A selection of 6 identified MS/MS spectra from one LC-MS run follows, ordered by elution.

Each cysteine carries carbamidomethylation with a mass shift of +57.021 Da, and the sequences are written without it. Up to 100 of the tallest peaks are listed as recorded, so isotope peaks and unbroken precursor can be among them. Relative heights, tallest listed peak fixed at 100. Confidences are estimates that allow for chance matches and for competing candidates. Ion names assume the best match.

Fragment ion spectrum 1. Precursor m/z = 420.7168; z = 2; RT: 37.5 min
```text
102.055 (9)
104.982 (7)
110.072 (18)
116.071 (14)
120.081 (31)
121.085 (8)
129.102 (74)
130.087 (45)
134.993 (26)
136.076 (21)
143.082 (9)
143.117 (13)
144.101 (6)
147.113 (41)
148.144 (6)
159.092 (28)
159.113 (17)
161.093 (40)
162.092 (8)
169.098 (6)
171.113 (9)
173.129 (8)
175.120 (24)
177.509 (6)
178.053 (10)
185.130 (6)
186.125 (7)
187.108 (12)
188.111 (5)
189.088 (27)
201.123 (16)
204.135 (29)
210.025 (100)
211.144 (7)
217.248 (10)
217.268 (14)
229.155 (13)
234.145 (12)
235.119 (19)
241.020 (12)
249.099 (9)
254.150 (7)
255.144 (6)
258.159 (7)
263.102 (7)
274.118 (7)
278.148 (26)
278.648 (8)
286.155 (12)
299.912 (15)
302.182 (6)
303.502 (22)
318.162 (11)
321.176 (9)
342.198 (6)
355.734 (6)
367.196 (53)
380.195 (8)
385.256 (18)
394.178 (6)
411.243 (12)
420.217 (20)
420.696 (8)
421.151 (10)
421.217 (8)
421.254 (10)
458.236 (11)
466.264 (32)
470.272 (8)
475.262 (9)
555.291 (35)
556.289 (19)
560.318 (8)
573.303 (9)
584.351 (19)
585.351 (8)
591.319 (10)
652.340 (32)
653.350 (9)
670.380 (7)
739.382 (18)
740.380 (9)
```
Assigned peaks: 129.102 y1-H2O, 367.196 y3, 130.087 y1-NH3, 147.113 y1, 161.093 a2, 466.264 y4, 652.340 y5, 204.135 y2, 159.092 Imm-W, 189.088 b2, 136.076 Imm-Y, 739.382 y6, 187.108 y2-NH3, 318.162 y5-NH3++, 740.380 y6 isotope, 186.125 y2-H2O
Possible peptides:
1. TSWVYGK (prob. 0.99)
Intensity explained: 36%
Observed mass: 839.419 Da

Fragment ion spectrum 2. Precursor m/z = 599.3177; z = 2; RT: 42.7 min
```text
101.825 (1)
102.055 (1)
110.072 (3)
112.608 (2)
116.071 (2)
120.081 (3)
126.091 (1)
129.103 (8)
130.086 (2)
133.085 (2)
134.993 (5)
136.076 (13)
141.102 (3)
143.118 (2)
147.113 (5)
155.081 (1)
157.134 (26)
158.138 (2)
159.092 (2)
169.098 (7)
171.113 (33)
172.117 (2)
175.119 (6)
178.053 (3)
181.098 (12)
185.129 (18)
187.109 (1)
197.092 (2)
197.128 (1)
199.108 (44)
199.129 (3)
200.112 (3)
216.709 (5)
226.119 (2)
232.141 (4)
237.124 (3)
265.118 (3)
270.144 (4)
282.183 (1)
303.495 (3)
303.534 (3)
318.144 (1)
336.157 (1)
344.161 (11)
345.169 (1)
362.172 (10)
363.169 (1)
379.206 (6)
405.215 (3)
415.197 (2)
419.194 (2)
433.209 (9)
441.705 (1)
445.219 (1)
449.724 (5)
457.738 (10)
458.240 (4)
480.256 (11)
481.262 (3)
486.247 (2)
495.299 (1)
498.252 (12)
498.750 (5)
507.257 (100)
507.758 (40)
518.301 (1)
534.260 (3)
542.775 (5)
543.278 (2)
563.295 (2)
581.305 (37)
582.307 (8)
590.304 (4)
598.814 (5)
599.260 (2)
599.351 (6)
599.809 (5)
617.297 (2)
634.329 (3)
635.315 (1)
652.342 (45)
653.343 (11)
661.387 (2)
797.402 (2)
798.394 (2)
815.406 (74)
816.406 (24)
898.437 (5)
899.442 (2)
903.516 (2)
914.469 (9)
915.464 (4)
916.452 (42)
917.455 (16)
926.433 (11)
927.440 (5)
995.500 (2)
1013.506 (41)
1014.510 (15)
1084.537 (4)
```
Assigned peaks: 507.257 y9++, 815.406 y7, 652.342 y6, 199.108 int(PT), 916.452 y8, 1013.506 y9, 507.758 y9++ isotope, 581.305 y5, 171.113 int(PT-CO), 157.134 a2, 816.406 y7 isotope, 185.129 b2, 917.455 y8 isotope, 1014.510 y9 isotope, 136.076 Imm-Y, 181.098 int(PT-H2O), 498.252 y9-H2O++, 344.161 int(PTY-H2O), 653.343 y6 isotope, 480.256 y4, 362.172 int(PTY), 433.209 int(APTY), 582.307 y5 isotope, 169.098 int(AP), 175.119 y1, 379.206 y3, 449.724 y8-H2O++, 542.775 y10++, 498.750 y9-H2O++ isotope, 898.437 y8-H2O, 232.141 y2, 270.144 int(APT), 1084.537 y10, 141.102 int(AP-CO), 265.118 int(TY), 120.081 Imm-F, 634.329 y6-H2O, 237.124 int(TY-CO), 200.112 int(PT) isotope, 534.260 y10-NH3++, 481.262 y4 isotope, 797.402 y7-H2O, 158.138 a2 isotope, 899.442 y8-H2O isotope, 543.278 y10++ isotope, 172.117 int(PT-CO) isotope, 995.500 y9-H2O, 563.295 y5-H2O, 282.183 b3, 318.144 int(TYA-H2O), 635.315 y6-NH3, 336.157 int(TYA)
Possible peptides:
1. IAPTYATTFGR (prob. 0.99)
Intensity explained: 84%
Observed mass: 1196.621 Da

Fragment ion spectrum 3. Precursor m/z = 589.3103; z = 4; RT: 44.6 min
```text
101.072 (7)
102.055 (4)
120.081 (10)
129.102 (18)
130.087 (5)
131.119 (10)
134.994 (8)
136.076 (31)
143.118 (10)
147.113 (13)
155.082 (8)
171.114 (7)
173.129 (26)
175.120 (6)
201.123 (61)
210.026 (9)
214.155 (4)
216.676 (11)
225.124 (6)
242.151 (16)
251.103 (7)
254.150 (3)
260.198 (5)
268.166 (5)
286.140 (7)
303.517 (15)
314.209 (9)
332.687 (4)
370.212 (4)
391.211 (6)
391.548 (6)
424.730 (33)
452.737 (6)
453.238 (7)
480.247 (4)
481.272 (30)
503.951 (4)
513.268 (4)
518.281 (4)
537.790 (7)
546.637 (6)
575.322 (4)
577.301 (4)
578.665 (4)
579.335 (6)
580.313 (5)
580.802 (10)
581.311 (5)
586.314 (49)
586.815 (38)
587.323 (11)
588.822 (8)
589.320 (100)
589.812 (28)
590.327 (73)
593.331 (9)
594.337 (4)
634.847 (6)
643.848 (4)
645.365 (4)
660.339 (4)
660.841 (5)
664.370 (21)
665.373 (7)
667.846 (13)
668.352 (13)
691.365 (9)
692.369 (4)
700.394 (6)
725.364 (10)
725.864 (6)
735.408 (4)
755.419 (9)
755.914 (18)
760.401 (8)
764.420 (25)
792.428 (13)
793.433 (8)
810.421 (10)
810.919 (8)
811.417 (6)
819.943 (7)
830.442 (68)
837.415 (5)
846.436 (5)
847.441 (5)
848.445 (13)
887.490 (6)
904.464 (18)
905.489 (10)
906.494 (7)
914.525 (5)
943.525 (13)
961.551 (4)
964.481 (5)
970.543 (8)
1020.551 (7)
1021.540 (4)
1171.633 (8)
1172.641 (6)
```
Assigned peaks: 586.314 y11++, 586.815 y11++ isotope, 136.076 Imm-Y, 664.370 b6, 129.102 y1-H2O, 904.464 y8, 242.151 int(AGL), 147.113 y1, 792.428 b8, 668.352 y12++ isotope, 667.846 y12++, 810.421 y15++, 725.364 y13++, 593.331 b5, 810.919 y15++ isotope, 793.433 b8 isotope, 1171.633 y11, 537.790 y10++, 665.373 b6 isotope, 1020.551 b10, 286.140 int(GLD), 453.238 y8++ isotope, 1172.641 y11 isotope, 452.737 y8++, 887.490 b9-H2O, 391.211 y11+++, 391.548 y11+++ isotope, 725.864 y13++ isotope, 811.417 y15++ 2nd isotope, 268.166 int(PGI), 260.198 y2, 660.841 b13-H2O++ isotope, 837.415 y16-NH3++, 130.087 y1-NH3, 332.687 b6++, 480.247 b4, 660.339 b13-H2O++, 594.337 b5 isotope, 735.408 b7, 575.322 b5-H2O, 102.055 Imm-E
Possible peptides:
1. KTYSIAAGLDYPGIGPEHSHLK (prob. 0.99)
Intensity explained: 35%
Observed mass: 2353.212 Da

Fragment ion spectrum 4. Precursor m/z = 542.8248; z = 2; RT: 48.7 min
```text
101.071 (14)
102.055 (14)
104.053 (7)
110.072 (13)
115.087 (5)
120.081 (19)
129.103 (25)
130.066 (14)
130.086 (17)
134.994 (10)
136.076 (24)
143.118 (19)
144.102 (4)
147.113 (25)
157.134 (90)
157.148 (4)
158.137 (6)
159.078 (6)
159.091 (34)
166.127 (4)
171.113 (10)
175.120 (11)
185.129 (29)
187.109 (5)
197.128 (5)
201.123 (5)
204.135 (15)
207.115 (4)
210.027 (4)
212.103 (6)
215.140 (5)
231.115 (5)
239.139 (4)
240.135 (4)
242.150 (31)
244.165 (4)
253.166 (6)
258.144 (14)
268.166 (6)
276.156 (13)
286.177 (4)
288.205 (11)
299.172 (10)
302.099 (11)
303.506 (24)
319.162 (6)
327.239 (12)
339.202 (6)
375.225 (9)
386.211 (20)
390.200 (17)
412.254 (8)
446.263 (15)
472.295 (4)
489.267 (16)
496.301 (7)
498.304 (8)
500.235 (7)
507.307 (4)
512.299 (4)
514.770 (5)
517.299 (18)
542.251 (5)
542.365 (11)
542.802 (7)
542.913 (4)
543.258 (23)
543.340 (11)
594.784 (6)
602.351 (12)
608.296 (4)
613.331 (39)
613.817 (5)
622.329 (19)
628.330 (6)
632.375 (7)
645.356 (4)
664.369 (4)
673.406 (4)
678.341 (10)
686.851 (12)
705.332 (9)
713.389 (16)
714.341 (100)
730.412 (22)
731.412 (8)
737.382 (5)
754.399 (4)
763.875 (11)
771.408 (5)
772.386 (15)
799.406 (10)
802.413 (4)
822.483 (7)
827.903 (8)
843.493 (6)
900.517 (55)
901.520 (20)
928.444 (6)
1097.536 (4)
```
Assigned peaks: 157.134 a2, 900.517 y9, 242.150 b3, 185.129 b2, 129.103 y1-H2O, 147.113 y1, 901.520 y9 isotope, 130.086 y1-NH3, 446.263 y4, 258.144 y2-H2O, 102.055 Imm-E, 276.156 y2, 602.351 y5, 299.172 b4, 498.304 y10-H2O++, 412.254 b5, 158.137 a2 isotope, 843.493 y8, 507.307 y10++, 673.406 y6
Possible peptides:
1. ALGGIARGLEK (prob. 0.90)
Intensity explained: 32%
Observed mass: 1083.635 Da

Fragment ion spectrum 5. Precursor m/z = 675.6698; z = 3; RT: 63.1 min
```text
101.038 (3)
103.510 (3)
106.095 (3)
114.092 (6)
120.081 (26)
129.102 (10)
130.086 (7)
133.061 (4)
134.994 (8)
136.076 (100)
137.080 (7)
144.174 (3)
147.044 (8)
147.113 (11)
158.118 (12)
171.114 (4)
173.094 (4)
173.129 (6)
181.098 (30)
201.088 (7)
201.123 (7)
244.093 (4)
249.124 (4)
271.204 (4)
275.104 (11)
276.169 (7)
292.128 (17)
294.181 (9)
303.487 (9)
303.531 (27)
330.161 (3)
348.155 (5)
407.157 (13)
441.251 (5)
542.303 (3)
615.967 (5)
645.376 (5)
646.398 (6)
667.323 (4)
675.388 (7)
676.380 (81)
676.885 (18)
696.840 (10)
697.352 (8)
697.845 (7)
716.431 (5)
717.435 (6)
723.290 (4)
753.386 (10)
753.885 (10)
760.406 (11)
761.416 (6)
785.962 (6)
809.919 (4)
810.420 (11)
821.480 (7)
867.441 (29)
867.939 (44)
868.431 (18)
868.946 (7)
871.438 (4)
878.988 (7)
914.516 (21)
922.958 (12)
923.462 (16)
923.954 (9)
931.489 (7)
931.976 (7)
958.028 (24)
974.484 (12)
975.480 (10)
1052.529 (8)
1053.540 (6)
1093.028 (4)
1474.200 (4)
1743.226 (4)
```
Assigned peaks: 136.076 Imm-Y, 867.939 y14++ isotope, 867.441 y14++, 120.081 Imm-F, 292.128 b2, 923.462 y15-NH3++ isotope, 407.157 b3, 922.958 y15-NH3++, 974.484 y8, 147.113 y1, 275.104 b2-NH3, 129.102 y1-H2O, 753.885 y12++ isotope, 753.386 y12++, 975.480 y8 isotope, 696.840 y11++, 294.181 y2, 130.086 y1-NH3, 276.169 y2-H2O, 137.080 Imm-Y isotope, 441.251 y3, 809.919 y13++, 542.303 y4
Possible peptides:
1. YQDLIFRDPGFMTFFK (prob. 0.99)
Intensity explained: 44%
Observed mass: 2023.988 Da

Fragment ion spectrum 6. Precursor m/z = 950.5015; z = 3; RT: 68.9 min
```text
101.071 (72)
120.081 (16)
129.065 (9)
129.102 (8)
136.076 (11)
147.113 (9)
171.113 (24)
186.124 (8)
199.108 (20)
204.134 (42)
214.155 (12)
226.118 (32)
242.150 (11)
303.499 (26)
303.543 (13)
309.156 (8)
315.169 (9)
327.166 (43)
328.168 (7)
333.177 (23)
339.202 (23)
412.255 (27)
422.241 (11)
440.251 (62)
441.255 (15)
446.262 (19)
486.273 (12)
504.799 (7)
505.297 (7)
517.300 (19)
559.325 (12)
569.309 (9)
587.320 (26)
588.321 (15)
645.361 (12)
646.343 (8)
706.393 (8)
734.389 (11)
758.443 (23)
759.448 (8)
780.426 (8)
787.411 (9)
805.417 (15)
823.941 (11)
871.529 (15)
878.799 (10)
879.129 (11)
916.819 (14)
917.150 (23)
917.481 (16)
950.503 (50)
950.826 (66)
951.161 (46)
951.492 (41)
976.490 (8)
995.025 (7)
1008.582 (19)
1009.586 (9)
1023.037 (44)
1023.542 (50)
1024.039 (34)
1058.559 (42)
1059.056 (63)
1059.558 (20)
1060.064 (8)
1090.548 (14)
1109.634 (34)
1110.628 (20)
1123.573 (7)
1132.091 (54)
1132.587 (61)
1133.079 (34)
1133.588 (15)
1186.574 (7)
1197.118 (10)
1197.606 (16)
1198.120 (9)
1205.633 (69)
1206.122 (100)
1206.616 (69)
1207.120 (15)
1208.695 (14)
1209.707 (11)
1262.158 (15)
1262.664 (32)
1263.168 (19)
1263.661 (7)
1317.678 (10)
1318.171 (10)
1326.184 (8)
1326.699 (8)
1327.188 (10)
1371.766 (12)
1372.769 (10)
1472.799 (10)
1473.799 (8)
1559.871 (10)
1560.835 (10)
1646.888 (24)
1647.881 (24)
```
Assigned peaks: 101.071 Imm-Q, 1205.633 y22++, 1059.056 y20++ isotope, 440.251 b4, 1132.587 y21++ isotope, 1132.091 y21++, 950.503 p+++, 1023.542 y19++ isotope, 1023.037 y19++, 327.166 b3, 204.134 y2, 1058.559 y20++, 1024.039 y19++ 2nd isotope, 1109.634 y10, 1262.664 y23++ isotope, 226.118 int(PQ), 412.255 a4, 587.320 b5, 1647.881 y15 isotope, 1646.888 y15, 171.113 a2, 339.202 int(PQI), 758.443 y7, 917.150 y25+++ isotope, 333.177 y3, 1059.558 y20++ 2nd isotope, 199.108 b2, 1110.628 y10 isotope, 1008.582 y9, 446.262 y4, 517.300 y5, 1263.168 y23++ 2nd isotope, 917.481 y25+++ 2nd isotope, 120.081 Imm-F, 871.529 y8, 1262.158 y23++, 588.321 b5 isotope, 441.255 b4 isotope, 805.417 b7, 1090.548 b10, 916.819 y25+++, 1208.695 y11, 1371.766 y12, 559.325 a5, 214.155 int(QI-CO), 645.361 y6, 486.273 int(PQIF), 734.389 b6, 242.150 int(QI), 422.241 b4-H2O, 823.941 y15++, 136.076 Imm-Y, 1209.707 y11 isotope, 1472.799 y13, 1197.118 y22-NH3++, 1318.171 y24-NH3++ isotope, 1372.769 y12 isotope, 1317.678 y24-NH3++, 569.309 b5-H2O, 315.169 y3-H2O, 147.113 y1, 1009.586 y9 isotope, 787.411 b7-H2O, 129.065 int(AG), 976.490 b9, 706.393 a6, 186.124 y2-H2O, 759.448 y7 isotope, 1060.064 y20++ 3rd isotope, 1473.799 y13 isotope, 129.102 y1-H2O, 780.426 y14++, 309.156 b3-H2O, 1326.184 y24++, 1123.573 y21-NH3++, 1263.661 y23++ 3rd isotope, 328.168 b3 isotope, 1186.574 b11-NH3, 505.297 y9++ isotope, 504.799 y9++
Possible peptides:
1. TPQIFFAGNNISSTYVTHLLQALEGK (prob. 0.99)
Intensity explained: 76%
Observed mass: 2848.483 Da

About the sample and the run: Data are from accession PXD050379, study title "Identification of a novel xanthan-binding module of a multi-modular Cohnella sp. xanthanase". Sample: Cohnella sp. For digestion, trypsin was used. Precursors were fragmented using HCD; instrument: Q Exactive HF.